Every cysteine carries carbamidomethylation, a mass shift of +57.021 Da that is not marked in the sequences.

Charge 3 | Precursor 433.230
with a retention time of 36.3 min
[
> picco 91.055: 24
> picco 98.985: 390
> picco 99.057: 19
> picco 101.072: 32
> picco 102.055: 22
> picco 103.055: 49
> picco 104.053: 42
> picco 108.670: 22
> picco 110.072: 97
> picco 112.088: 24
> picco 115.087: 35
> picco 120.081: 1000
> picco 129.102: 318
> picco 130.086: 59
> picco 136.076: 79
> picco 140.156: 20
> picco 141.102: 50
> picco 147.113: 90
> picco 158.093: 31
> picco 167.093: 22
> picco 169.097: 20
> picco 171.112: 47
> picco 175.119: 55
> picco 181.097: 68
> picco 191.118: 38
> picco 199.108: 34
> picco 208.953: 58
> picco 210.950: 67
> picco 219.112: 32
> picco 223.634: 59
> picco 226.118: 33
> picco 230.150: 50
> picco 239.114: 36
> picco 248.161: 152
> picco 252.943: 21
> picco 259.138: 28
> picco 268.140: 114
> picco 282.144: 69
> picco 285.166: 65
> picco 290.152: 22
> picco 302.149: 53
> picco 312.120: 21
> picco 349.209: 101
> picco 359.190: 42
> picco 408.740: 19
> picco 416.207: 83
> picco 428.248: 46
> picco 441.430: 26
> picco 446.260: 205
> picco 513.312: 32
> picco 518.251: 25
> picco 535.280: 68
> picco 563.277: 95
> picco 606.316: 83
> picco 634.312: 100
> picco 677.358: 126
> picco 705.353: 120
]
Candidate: QRMFAAFPTTK 99%
Elemental formula: C59H92N16O15S
Theoretical neutral mass: 1296.6649 Da
Bonds covered: 9 of 10
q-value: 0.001
Precursor neutral mass: 1296.668 Da
Cleavage: one end was not made by the enzyme
Residues the ladder does not order: Q1-R2
Fragment annotation:
147.113 → y(1)
248.161 → y(2)
349.209 → y(3)
446.260 → y(4)
223.634 → y(4)(2+)
285.166 → b(2)
416.207 → b(3)
563.277 → b(4)
282.144 → b(4)(2+)
634.312 → b(5)
705.353 → b(6)
129.102 → y(1)-18
130.086 → y(1)-17
230.150 → y(2)-18
428.248 → y(4)-18
268.140 → b(2)-17
101.072 → a(1)
535.280 → a(4)
606.316 → a(5)
677.358 → a(6)
171.112 → int. PT-28
181.097 → int. PT-18
191.118 → int. FA-28
199.108 → int. PT
219.112 → int. FA
290.152 → int. FAA
104.053 → M immonium
112.088 → R-17 immonium
120.081 → F immonium

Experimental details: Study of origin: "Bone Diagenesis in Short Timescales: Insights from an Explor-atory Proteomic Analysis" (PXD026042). Organism(s): Rattus rattus. Sample details: material: limb bone; extract: acid-insoluble guanidine hydrochloride extract. The protease here was trypsin. Acquired on Q Exactive HF.